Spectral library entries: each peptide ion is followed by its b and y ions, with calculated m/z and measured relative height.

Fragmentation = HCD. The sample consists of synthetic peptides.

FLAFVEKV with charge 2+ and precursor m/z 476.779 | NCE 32
118.086: 12 <y1>
246.181: 71 <y2>
261.160: 83 <b2>
332.197: 26 <b3>
375.224: 51 <y3>
474.292: 31 <y4>
621.361: 36 <y5>
692.398: 100 <y6>
805.482: 24 <y7>

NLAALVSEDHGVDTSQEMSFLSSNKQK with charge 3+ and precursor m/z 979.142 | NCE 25
147.113: 13 <y1>
228.134: 40 <b2>
299.171: 41 <b3>
370.208: 45 <b4>
483.293: 22 <b5>
691.373: 25 <y6>
804.457: 11 <y7>
807.893: 15 <y14(2+)>
883.913: 15 <b17(2+)>
943.452: 22 <y17(2+)>
1011.981: 31 <y18(2+)>
1038.558: 20 <y9>
1069.495: 31 <y19(2+)>
1134.016: 23 <y20(2+)>
1177.532: 100 <y21(2+)>
1206.611: 12 <b12>
1227.066: 96 <y22(2+)>
1283.608: 69 <y23(2+)>
1319.127: 71 <y24(2+)>
1354.645: 65 <y25(2+)>
1513.732: 12 <y13>

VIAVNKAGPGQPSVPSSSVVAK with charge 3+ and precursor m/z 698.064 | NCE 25
213.160: 28 <b2>
218.150: 3 <y2>
284.197: 13 <b3>
317.218: 2 <y3>
383.265: 3 <b4>
387.721: 10 <y8(2+)>
518.301: 7 <b11(2+)>
529.298: 29 <y11(2+)>
590.351: 2 <y6>
610.343: 2 <b13(2+)>
670.364: 3 <y14(2+)>
677.383: 2 <y7>
696.440: 2 <b7>
753.462: 4 <b8>
774.436: 58 <y8>
798.441: 4 <y17(2+)>
855.463: 23 <y18(2+)>
873.504: 3 <y9>
904.997: 15 <y19(2+)>
907.536: 2 <b10>
940.515: 100 <y20(2+)>
960.536: 4 <y10>
997.057: 3 <y21(2+)>
1035.595: 15 <b11>
1057.589: 36 <y11>
1318.748: 3 <b14>
1339.722: 2 <y14>
1396.743: 3 <y15>
1467.780: 3 <y16>

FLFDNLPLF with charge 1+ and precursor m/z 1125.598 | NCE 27
261.160: 20 <b2>
376.223: 61 <y3>
489.307: 16 <y4>
523.255: 13 <b4>
637.298: 30 <b5>
750.382: 100 <b6>

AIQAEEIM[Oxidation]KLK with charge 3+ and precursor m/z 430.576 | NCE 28
147.113: 52 <y1>
185.128: 71 <b2>
260.197: 32 <y2>
268.167: 3 <y4(2+)>
313.187: 16 <b3>
324.709: 11 <y5(2+)>
384.224: 3 <b4>
388.292: 29 <y3>
389.231: 30 <y6(2+)>
453.752: 22 <y7(2+)>
489.270: 100 <y8(2+)>
535.327: 58 <y4>
553.300: 93 <y9(2+)>
609.842: 14 <y10(2+)>
648.411: 47 <y5>
777.454: 52 <y6>
906.496: 49 <y7>
977.534: 30 <y8>

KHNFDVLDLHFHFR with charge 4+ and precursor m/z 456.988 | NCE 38
175.119: 30 <y1>
190.606: 1 <b3(2+)>
230.127: 5 <y3(2+)>
264.140: 1 <b4(2+)>
266.161: 11 <b2>
303.661: 6 <y4(2+)>
321.653: 14 <b5(2+)>
322.187: 24 <y2>
362.194: 7 <y8(3+)>
371.188: 2 <b6(2+)>
372.190: 59 <y5(2+)>
380.204: 9 <b3>
428.732: 15 <y6(2+)>
459.246: 53 <y3>
485.243: 2 <b8(2+)>
486.246: 18 <y7(2+)>
527.273: 6 <b4>
542.788: 12 <y8(2+)>
592.322: 2 <y9(2+)>
606.315: 100 <y4>
642.299: 16 <b5>
723.370: 1 <y11(2+)>
741.368: 5 <b6>
743.374: 37 <y5>
856.458: 10 <y6>
969.479: 2 <b8>
971.485: 11 <y7>
1084.569: 2 <y8>